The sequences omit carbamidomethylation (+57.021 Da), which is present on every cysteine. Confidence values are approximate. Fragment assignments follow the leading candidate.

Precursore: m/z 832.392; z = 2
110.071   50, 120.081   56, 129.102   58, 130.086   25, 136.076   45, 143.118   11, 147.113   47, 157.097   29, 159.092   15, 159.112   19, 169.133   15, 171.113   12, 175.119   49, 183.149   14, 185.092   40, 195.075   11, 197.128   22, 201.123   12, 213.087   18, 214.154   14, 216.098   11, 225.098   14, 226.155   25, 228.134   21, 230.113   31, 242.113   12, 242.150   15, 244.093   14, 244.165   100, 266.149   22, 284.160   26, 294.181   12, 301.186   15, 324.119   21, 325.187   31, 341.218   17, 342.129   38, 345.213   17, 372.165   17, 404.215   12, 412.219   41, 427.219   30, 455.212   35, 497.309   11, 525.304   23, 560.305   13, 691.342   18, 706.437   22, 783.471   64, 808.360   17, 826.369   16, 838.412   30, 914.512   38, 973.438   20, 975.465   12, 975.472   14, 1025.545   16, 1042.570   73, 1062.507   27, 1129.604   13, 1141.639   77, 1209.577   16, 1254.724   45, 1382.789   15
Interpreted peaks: 147.11 -> y1+ +K, 244.17 -> y2+ +P, 345.21 -> y3+ +T, 560.31 -> y5+ +TN, 691.34 -> y6+ +M, 838.41 -> y7+ +F, 975.47 -> y8+ +H, 1062.51 -> y9+ +S, 1209.58 -> y10+ +F, 213.09 -> b2+ +[-17.0265]-QT, 342.13 -> b3+ +E, 455.21 -> b4+ +I, 826.37 -> b7+ +FSH, 973.44 -> b8+ +F, 129.10 -> y1-H2O+, 130.09 -> y1-NH3+, 226.16 -> y2-H2O+, 195.08 -> b2-H2O+, 324.12 -> b3-H2O+, 808.36 -> b7-H2O+, 185.09 -> a2+, 427.22 -> a4+, 372.17 -> int(FSH), 110.07 -> imm(H), 120.08 -> imm(F)
Best hit: [-17.0265]-QTEIFSHFMTNTPK
Estimated confidence: 0.99
Alternative assignments: none found
Modified residues: cyclisation to pyroglutamate on the N-terminus | Formula: C75H110N18O23S | Calculated monoisotopic mass: 1662.7712 Da | Matched intensity: 44% | Bond coverage: 11 of 13 | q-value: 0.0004 | Precursor neutral mass: 1662.769 Da

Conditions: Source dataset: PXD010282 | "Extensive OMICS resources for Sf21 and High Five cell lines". Species listed for the study: Spodoptera frugiperda and Trichoplusia ni. Recorded for this sample: strain: Sf21; material: cells; extract: tryptic peptides, high pH reversed-phase prefractionated; method: MaxQuant Andromeda peak list, HCD FTMS. Protein digestion was performed with trypsin. Peaks come from MaxQuant's processed lists, in which most multiply charged fragments are given as 1+.